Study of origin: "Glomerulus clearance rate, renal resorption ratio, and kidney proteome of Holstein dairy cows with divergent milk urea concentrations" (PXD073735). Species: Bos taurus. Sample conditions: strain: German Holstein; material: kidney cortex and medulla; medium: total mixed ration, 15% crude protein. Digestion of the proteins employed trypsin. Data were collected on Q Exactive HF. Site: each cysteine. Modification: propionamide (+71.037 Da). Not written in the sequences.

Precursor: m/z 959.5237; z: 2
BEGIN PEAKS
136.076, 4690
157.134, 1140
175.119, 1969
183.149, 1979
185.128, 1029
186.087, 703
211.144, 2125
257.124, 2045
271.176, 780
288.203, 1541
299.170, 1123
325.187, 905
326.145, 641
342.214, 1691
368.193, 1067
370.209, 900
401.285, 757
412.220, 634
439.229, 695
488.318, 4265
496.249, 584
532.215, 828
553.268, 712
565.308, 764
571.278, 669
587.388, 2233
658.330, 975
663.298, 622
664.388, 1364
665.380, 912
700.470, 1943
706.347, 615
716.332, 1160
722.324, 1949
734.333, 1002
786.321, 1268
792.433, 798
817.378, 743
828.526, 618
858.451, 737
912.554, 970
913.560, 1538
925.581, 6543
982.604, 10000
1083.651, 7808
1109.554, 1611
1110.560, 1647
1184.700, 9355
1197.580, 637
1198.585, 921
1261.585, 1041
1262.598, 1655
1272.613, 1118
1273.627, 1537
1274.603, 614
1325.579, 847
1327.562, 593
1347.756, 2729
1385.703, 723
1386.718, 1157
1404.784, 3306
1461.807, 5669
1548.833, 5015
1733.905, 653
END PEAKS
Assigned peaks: y10 982.604, y12 1184.700, y11 1083.651, y9 925.581, y15 1461.807, y16 1548.833, Y immonium 136.076, y4 488.318, y14 1404.784, y13 1347.756, y5 587.388, y1 175.119, y6 700.470, a5 342.214, y2 288.203, b9-H2O 716.332, a2 157.134, b4 299.170, b2 185.128, y13-H2O++ 665.380, b5 370.209, y2-NH3 271.176, y3 401.285, b10-H2O 817.378, y19-H2O++ 858.451, b8-H2O 553.268, int(GGA) 186.087, b6-H2O 439.229, b8 571.278, y19 1733.905, y8 828.526, b7-H2O 496.249
Peptide call: ALGGASGGYTTGPGALVSLLR
Confidence: 99%
Modified residues: none
Calculated monoisotopic mass: 1917.0320 Da
Share of listed intensity explained: 70%
Cleavages seen: 17 of 20
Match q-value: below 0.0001
Species: Bos taurus